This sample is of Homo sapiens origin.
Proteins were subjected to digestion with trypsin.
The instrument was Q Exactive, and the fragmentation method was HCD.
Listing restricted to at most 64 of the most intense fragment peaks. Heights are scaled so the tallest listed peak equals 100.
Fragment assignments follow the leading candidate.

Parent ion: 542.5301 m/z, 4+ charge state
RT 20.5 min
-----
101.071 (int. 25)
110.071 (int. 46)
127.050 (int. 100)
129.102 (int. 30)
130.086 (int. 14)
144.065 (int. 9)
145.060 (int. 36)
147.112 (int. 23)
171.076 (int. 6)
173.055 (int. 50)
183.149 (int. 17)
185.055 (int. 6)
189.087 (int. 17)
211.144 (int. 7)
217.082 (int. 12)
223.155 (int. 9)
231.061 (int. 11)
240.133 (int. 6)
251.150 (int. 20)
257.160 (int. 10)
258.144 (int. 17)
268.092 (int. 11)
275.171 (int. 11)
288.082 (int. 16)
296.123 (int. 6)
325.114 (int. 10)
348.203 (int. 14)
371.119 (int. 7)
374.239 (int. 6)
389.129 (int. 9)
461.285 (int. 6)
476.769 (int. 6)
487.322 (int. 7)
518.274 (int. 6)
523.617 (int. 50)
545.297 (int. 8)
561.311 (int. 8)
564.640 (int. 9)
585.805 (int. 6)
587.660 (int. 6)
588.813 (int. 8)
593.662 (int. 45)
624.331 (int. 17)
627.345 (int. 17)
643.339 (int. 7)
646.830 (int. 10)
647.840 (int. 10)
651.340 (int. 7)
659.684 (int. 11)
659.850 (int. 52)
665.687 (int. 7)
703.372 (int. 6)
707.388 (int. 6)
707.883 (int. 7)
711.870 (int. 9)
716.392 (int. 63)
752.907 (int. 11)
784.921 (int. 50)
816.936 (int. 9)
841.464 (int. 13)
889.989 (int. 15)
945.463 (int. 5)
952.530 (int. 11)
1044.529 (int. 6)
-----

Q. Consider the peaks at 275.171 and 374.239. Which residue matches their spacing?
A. Taking the difference yields 99.068, in agreement with valine (V), residue mass 99.068.

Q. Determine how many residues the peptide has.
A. The peptide has 20 residues.

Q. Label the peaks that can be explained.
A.
| m/z | ion |
|---|---|
| 147.112 | y1 +K |
| 275.171 | y2 +Q |
| 374.239 | y3 +V |
| 487.322 | y4 +I |
| 952.530 | y8 |
| 476.769 | y8^2+ |
| 545.297 | y9^2+ +H |
| 588.813 | y10^2+ +S |
| 624.331 | y11^2+ +A |
| 659.850 | y12^2+ +A |
| 716.392 | y13^2+ +L |
| 784.921 | y14^2+ +H |
| 523.617 | y14^3+ |
| 841.464 | y15^2+ +L |
| 561.311 | y15^3+ |
| 889.989 | y16^2+ +P |
| 593.662 | y16^3+ |
| 627.345 | y17^3+ +T |
| 665.687 | y18^3+ +D |
| 173.055 | b2 +GD |
| 288.082 | b3 +D |
| 389.129 | b4 +T |
| 129.102 | y1-H2O |
| 130.086 | y1-NH3 |
| 257.160 | y2-H2O |
| 258.144 | y2-NH3 |
| 651.340 | y12-NH3^2+ |
| 707.388 | y13-H2O^2+ |
| 707.883 | y13-NH3^2+ |
| 371.119 | b4-H2O |
| 145.060 | a2 |
| 183.149 | internal PL-CO |
| 189.087 | internal DT-CO |
| 211.144 | internal PL |
| 217.082 | internal DT |
| 223.155 | internal LH-CO |
| 231.061 | internal DD |
| 251.150 | internal LH |
| 348.203 | internal PLH |
| 461.285 | internal PLHL |
| 101.071 | Q immonium |
| 110.071 | H immonium |

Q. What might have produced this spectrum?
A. GDDTPLHLAASHGHRDIVQK - 99%